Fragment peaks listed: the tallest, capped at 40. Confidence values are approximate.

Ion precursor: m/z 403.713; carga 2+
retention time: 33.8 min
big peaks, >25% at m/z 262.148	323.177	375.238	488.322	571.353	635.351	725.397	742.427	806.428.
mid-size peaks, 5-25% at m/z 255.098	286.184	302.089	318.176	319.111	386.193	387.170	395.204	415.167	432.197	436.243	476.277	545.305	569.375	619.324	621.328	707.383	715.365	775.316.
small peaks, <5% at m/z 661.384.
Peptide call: GNM[+15.9949]LLSR
Estimated probability: 0.98
Theoretical neutral mass: 805.4116 Da
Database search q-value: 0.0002
Neutral mass: 805.411 Da
Marked peaks: 262.15 = y2, 286.18 = y5-CH4SO^2, 318.18 = y5^2, 319.11 = b3, 375.24 = y3, 395.20 = prec-NH3^2, 415.17 = b4-NH3, 432.20 = b4, 488.32 = y4, 635.35 = y5, 806.43 = prec

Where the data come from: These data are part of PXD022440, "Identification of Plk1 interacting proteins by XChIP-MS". The sample material stems from Xenopus laevis. Sample conditions: material: chromatin immunoprecipitate from sperm nuclei replicated in egg extract; extract: formaldehyde cross-linked chromatin immunoprecipitation, in-gel tryptic digest. The peptides result from digestion with trypsin. The instrument used was TripleTOF 4600.